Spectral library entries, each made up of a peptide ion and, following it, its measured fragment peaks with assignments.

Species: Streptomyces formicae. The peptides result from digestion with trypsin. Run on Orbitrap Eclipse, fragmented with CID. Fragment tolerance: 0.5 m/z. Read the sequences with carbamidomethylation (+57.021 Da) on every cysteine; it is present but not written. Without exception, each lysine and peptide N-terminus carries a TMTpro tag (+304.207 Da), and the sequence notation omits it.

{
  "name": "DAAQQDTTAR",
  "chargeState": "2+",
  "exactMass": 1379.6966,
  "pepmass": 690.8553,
  "m_z": [256.20, 284.10, 412.24, 420.20, 448.24, 481.07, 482.11, 491.28, 502.26, 503.20, 539.69, 540.26, 540.75, 541.28, 549.28, 562.25, 605.89, 610.77, 631.34, 632.35, 641.96, 655.21, 655.98, 660.33, 662.08, 668.38, 668.89, 670.11, 672.74, 673.24, 676.12, 676.56, 678.45, 679.39, 681.81, 682.33, 702.23, 702.55, 703.35, 750.37, 839.37, 840.42, 879.40, 890.34, 933.44, 961.48, 968.46, 969.52, 1079.53, 1096.58, 1097.55, 1098.53, 1135.52, 1151.55, 1206.64, 1210.56, 1219.58, 1220.61, 1221.59, 1222.62, 1223.61, 1224.58, 1225.64, 1226.59],
  "ab": [28, 10, 16, 33, 68, 32, 63, 10, 15, 11, 12, 35, 26, 11, 23, 14, 38, 17, 22, 18, 23, 18, 15, 16, 23, 18, 26, 19, 42, 37, 27, 26, 20, 14, 65, 53, 15, 14, 27, 11, 37, 58, 19, 9, 75, 57, 17, 46, 9, 32, 100, 10, 10, 9, 22, 15, 21, 52, 22, 13, 40, 36, 25, 52],
  "annotation": ["", "", "", "b1", "y4", "", "", "b2", "", "", "", "", "", "", "", "b3", "", "", "", "", "", "", "", "", "", "", "", "", "", "b4-NH3", "", "", "", "", "precursor-H2O++", "", "", "", "", "", "", "", "", "y8", "b6", "y9", "", "", "", "", "", "", "b8", "", "b9", "", "", "", "", "", "", "", "", ""]
}
Probability: 99%

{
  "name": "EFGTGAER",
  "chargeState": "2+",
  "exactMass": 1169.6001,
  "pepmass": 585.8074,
  "m_z": [175.09, 230.17, 287.07, 305.30, 389.60, 398.66, 434.25, 451.47, 470.21, 471.20, 525.15, 544.89, 548.26, 550.02, 550.53, 550.87, 551.28, 554.71, 559.01, 559.45, 563.78, 564.59, 564.90, 565.39, 567.62, 568.10, 576.78, 577.43, 579.58, 579.94, 638.30, 683.33, 684.31, 687.42, 693.28, 700.23, 701.25, 737.38, 738.32, 739.35, 796.40, 839.32, 849.51, 866.33, 867.46, 939.40, 941.54, 993.49, 995.36, 996.49, 997.40, 998.54, 1009.39, 1010.42, 1011.42, 1012.44, 1013.47, 1014.05, 1014.46, 1014.95, 1015.49, 1016.45, 1039.46, 1041.48],
  "ab": [7, 5, 7, 5, 8, 6, 43, 5, 56, 36, 8, 9, 7, 59, 23, 8, 8, 14, 7, 8, 15, 7, 8, 6, 9, 11, 100, 11, 9, 7, 8, 11, 17, 5, 10, 21, 32, 51, 6, 12, 9, 6, 7, 6, 21, 5, 22, 6, 7, 67, 7, 6, 14, 72, 20, 36, 81, 6, 68, 6, 88, 50, 8, 7],
  "annotation": ["y1", "", "", "", "", "", "b1", "", "", "", "", "", "", "", "", "", "", "", "", "", "", "", "", "", "", "", "precursor-H2O++", "", "", "", "b3", "", "", "", "", "", "", "y7", "y7 13C", "b4", "b5", "", "b6-H2O", "", "b6", "", "", "", "", "b7", "b7 13C", "", "", "", "", "", "", "", "", "", "", "", "", ""]
}
Probability: 99%